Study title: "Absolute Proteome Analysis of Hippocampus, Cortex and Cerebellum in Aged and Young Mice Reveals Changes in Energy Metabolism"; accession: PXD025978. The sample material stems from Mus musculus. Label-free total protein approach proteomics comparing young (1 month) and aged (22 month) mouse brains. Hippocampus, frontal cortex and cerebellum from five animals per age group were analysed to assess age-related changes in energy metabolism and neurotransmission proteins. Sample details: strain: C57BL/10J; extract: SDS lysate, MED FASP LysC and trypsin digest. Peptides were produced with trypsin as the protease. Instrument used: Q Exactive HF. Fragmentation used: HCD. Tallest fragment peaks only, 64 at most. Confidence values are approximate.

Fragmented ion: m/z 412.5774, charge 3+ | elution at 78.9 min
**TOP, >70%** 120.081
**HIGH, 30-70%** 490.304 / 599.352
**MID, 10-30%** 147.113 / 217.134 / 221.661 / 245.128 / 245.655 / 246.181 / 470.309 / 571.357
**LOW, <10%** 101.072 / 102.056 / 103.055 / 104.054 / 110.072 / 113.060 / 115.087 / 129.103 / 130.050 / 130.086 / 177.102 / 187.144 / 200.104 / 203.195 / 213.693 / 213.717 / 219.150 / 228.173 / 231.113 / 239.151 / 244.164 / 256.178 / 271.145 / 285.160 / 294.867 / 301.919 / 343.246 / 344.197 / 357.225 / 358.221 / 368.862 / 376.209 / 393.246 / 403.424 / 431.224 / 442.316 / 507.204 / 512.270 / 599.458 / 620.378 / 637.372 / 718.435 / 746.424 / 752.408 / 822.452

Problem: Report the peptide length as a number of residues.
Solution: Peptide length = 10 residues.

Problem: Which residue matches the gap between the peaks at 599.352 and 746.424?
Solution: The step is 147.072; phenylalanine (F) has residue mass 147.068 and matches it.

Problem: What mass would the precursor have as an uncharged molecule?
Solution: 1234.710 Da, the result of (m/z minus 1.00728) times 3.

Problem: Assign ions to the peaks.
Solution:
| m/z | ion |
|---|---|
| 147.11 | y1 +K |
| 246.18 | y2 +V |
| 393.25 | y3 +F |
| 490.30 | y4 +P |
| 245.66 | y4++ |
| 637.37 | y5 +F |
| 256.18 | b2 +VR |
| 357.23 | b3 +T |
| 470.31 | b4 +L |
| 599.35 | b5 +E |
| 746.42 | b6 +F |
| 129.10 | y1-H2O |
| 130.09 | y1-NH3 |
| 228.17 | y2-H2O |
| 239.15 | b2-NH3 |
| 120.08 | b2-NH3++ |
| 442.32 | a4 |
| 571.36 | a5 |
| 217.13 | int. FP-CO |
| 245.13 | int. FP |
| 344.20 | int. PFV |
| 102.06 | imm. E |

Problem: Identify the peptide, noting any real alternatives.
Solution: VRTLEFPFVK
ID confidence: 0.99

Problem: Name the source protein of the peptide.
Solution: Structural maintenance of chromosomes flexible hinge domain-containing protein 1 (Smchd1, Q6P5D8), residues 1559 to 1568.

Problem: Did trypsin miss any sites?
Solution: The enzyme failed to cut after R2, giving a count of 1.